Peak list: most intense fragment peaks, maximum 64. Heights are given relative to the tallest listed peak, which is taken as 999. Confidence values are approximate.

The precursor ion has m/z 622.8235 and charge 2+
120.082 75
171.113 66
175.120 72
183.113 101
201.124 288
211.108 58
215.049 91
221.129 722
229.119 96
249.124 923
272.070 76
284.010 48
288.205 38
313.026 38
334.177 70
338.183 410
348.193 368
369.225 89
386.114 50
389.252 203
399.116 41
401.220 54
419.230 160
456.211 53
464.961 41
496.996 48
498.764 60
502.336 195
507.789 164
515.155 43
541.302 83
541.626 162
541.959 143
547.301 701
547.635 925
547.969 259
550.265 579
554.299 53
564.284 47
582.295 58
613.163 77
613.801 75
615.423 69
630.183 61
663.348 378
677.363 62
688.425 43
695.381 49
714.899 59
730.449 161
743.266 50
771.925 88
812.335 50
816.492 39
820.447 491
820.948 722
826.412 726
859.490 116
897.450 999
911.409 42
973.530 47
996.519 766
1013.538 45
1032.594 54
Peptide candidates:
- TFVAYLPDYR: confident
Mods: none
Theoretical neutral mass: 1243.6237 Da
Error: +7.0 ppm
Bonds covered: 7 of 9
Source protein: NADH dehydrogenase [ubiquinone] 1 beta subcomplex subunit 11, mitochondrial (NDUFB11, Q9NX14)
Protein positions: 104-113
Precursor neutral mass: 1243.632 Da
Residues whose order the peaks leave open: T1-F2, P7-D8
Matched peaks:
175.120	y1
338.183	y2
550.265	y4
663.348	y5
826.412	y6
897.450	y7
996.519	y8
498.764	y8(2+)
249.124	b2
348.193	b3
419.230	b4
582.295	b5
695.381	b6
401.220	b4-H2O
564.284	b5-H2O
677.363	b6-H2O
221.129	a2
554.299	a5
171.113	int VA
334.177	int VAY
120.082	immonium F

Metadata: Source organism: Homo sapiens. The experiment used HCD for fragmentation.